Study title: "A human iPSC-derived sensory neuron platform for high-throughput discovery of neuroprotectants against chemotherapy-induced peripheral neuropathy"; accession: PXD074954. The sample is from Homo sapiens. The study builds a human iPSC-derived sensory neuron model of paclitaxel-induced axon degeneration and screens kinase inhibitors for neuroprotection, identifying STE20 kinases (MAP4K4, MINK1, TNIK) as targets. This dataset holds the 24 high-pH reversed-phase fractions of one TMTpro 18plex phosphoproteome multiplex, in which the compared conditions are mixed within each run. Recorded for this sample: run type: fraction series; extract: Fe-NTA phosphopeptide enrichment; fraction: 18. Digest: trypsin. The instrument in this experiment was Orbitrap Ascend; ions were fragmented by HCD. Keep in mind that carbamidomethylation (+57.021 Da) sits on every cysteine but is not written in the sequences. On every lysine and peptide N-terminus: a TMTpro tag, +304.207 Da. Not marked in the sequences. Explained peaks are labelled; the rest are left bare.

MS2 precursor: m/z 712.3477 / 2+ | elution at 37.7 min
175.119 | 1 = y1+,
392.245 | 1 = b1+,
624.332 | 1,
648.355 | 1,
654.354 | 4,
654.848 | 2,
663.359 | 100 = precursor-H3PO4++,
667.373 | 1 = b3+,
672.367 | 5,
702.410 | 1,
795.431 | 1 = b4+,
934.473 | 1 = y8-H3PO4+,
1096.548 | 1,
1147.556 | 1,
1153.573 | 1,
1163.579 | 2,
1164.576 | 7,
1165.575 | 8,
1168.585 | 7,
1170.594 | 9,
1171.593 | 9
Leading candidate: SFQQS(+79.97)SLSR (prob. 0.40); or SFQQSS(+79.97)LSR (prob. 0.35); or SFQQSSLS(+79.97)R (prob. 0.25)
The fragments leave the site open.
From protein: Matrin-3 (MATR3, P43243)
Residues: 4-12
Protein's organism: Homo sapiens
Measured neutral mass: 1422.681 Da